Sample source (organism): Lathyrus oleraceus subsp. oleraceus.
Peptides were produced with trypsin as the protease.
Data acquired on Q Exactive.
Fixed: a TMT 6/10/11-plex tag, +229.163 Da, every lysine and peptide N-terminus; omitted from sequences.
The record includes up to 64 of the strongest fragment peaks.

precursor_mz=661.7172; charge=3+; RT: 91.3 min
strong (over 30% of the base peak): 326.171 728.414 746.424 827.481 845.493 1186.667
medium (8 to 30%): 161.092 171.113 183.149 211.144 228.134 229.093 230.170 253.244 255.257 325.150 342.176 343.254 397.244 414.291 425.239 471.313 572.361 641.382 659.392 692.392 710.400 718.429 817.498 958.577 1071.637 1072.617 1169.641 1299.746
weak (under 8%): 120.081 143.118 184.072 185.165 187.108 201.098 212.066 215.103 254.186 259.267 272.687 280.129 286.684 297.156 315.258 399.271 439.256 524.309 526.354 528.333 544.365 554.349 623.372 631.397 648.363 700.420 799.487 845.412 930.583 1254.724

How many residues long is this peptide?
The peptide is 18 residues long.

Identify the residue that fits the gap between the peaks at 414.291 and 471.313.
For a gap of 57.022, the match is glycine (G), with residue mass 57.021.

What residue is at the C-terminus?
A, alanine.

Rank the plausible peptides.
LAGTSSVINNLPLDVVAA
Match confidence: 99%

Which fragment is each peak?
326.17 [internal PLD]; 746.42 [b6]; 845.49 [b7]; 728.41 [b6-H2O]; 827.48 [b7-H2O]; 1186.67 [b10]; 659.39 [b5]; 161.09 [y2]; 958.58 [b8]; 183.15 [internal LP-CO]; 572.36 [b4]; 425.24 [internal PLDV]; 343.25 [b1]; 471.31 [b3]; 230.17 [tag ion]; 817.50 [a7]; 211.14 [internal LP]; 342.18 [internal INN]; 414.29 [b2]; 1072.62 [b9]; 718.43 [a6]; 1299.75 [b11]; 229.09 [internal NN]; 641.38 [b5-H2O]; 228.13 [internal IN]; 1169.64 [b10-NH3]; 171.11 [internal VA]; 544.37 [a4]; 315.26 [a1]; 439.26 [internal LPLD]; 631.40 [a5]; 524.31 [internal PLDVV]; 143.12 [internal VA-CO]; 554.35 [b4-H2O]; 215.10 [internal DV]; 187.11 [internal SV]; 201.10 [internal NN-CO]; 930.58 [a8]

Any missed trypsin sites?
There are none.

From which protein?
Legumin A2 (LEGA2, P15838, Pisum sativum), residues 470 to 487; the same sequence is also encoded elsewhere (other genes: 4).

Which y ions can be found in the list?
y2.

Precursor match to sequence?
Expected m/z 661.7156; deviation +2.4 ppm.